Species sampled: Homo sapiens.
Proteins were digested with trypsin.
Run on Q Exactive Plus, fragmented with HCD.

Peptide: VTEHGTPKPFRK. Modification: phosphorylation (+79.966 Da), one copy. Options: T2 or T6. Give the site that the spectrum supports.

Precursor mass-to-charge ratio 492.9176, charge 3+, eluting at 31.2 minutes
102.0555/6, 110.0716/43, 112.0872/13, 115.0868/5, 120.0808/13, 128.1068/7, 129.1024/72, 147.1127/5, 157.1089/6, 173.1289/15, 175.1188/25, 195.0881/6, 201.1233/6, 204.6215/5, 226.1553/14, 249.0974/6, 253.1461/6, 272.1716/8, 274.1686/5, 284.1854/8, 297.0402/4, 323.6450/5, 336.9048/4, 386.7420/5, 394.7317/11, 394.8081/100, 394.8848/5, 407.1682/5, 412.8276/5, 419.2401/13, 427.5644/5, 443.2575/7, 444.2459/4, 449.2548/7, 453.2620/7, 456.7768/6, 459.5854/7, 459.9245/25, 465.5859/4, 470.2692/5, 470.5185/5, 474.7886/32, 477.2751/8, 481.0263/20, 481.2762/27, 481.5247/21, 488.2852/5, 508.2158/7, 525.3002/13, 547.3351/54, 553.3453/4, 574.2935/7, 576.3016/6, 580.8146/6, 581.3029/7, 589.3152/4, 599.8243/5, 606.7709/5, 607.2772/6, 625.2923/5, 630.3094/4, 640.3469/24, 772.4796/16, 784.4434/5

VTEHGT(ph)PKPFRK, modified at T6. The assignment to T6 agrees with b2 at 201.1233 and y9^2 at 574.2935, while the assignment to T2 does not.

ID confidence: 0.99
Peak assignments:
147.1127,y1
547.3351,y4
274.1686,y4^2
772.4796,y6
386.7420,y6^2
574.2935,y9^2
201.1233,b2
129.1024,y1-18
456.7768,y8-98^2
525.3002,y9-98^2
630.3094,y10-17^2
640.3469,y11-98^2
607.2772,b6-98
173.1289,a2
407.1682,internal T(ph)PK
102.0555,imm. E
110.0716,imm. H
112.0872,imm. R-17
120.0808,imm. F